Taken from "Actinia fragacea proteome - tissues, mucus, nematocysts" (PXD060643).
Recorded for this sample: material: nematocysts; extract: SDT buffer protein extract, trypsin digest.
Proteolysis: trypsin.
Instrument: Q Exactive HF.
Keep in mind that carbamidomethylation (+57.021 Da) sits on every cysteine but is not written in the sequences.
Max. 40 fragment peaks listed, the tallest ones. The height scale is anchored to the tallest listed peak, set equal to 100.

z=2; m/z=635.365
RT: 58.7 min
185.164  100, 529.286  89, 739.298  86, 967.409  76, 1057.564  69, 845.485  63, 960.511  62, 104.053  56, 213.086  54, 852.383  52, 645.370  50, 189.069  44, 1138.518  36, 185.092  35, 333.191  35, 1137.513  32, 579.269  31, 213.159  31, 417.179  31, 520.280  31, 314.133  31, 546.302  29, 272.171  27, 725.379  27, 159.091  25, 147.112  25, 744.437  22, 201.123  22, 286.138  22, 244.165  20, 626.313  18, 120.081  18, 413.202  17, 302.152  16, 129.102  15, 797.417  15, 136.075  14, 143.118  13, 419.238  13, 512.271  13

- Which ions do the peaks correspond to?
  y1-H2O 129.10, y1 147.11, immonium W 159.09, internal PD-CO 185.09, a2 185.16, internal TV 201.12, internal PD 213.09, b2 213.16, internal PDT 314.13, y2 333.19, internal PDTV 413.20, internal PDTVV 512.27, y9-H2O++ 520.28, y9++ 529.29, y4 546.30, internal PDTVVN 626.31, y5 645.37, y6 744.44, y7 845.49, y8 960.51, y9 1057.56

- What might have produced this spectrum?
  * VLPDTVVNVWK, probability 99%

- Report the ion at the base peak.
  m/z 185.164, ion a2, the first 2 residues (VL), charge 1+, minus CO.

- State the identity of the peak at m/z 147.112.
  Peak at m/z 147.112, assigned y1: the last residue (K), charge 1+.